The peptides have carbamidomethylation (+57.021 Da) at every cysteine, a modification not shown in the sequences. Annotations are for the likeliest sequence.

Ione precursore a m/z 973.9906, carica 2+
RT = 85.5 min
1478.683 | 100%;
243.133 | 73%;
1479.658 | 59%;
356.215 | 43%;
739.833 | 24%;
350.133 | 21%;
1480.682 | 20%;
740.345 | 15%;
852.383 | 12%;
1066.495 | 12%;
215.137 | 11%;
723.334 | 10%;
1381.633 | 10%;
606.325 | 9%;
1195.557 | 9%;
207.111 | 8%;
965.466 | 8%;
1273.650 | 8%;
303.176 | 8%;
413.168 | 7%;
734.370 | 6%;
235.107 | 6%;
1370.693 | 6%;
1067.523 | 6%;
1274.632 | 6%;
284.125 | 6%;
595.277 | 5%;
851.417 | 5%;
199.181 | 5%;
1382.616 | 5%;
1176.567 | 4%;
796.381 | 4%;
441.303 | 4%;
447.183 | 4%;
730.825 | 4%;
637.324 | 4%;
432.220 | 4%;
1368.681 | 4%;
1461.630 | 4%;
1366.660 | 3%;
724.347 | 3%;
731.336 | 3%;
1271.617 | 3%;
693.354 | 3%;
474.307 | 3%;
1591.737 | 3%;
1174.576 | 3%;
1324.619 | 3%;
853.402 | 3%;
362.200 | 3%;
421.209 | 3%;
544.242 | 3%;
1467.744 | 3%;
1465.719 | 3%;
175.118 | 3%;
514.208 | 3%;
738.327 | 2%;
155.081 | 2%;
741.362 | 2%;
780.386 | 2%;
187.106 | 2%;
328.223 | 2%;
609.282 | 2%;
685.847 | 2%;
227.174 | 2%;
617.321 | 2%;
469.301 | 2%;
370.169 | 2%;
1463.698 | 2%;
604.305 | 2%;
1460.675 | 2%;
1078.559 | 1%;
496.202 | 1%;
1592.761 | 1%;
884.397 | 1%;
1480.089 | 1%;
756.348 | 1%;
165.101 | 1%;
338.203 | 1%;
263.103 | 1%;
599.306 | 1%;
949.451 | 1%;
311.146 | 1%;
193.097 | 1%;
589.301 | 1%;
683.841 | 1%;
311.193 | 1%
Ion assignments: 175.118 = y1, 303.176 = y2, 432.220 = y3, 595.277 = y4, 723.334 = y5, 852.383 = y6, 965.466 = y7, 1066.495 = y8, 1195.557 = y9, 1324.619 = y10, 1381.633 = y11, 1478.683 = y12, 739.833 = y12 2+, 1591.737 = y13, 796.381 = y13 2+, 243.133 = b2, 356.215 = b3, 469.301 = b4, 1460.675 = y12-H2O, 1461.630 = y12-NH3, 730.825 = y12-H2O 2+, 731.336 = y12-NH3 2+, 338.203 = b3-H2O, 215.137 = a2, 328.223 = a3, 441.303 = a4, 155.081 = int PG, 199.181 = int II-CO, 227.174 = int II, 284.125 = int PGE, 413.168 = int PGEE
Sequence: LEIIPGEETLEQYEQR
Probability correct: 99%
Other possibilities: nothing close
Modifications: none; Molecular formula: C85H135N21O31; Calculated mass: 1945.9633 Da; Precursor error: +1.7 ppm; Bond coverage: 14 of 15; Organism: Saccharomyces cerevisiae; Precursor neutral mass: 1945.967 Da; Residues the ladder does not order: L1-E2

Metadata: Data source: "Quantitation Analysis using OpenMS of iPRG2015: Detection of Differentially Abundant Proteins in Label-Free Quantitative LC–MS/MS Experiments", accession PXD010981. Sample organism: Saccharomyces cerevisiae. Recorded for this sample: strain: S288c (ATCC 204508); material: tryptic digest of whole cells with spiked-in protein digests; spike-in mixture: sample 1. Digestion of the proteins employed trypsin. Data were collected with HCD fragmentation on Q Exactive.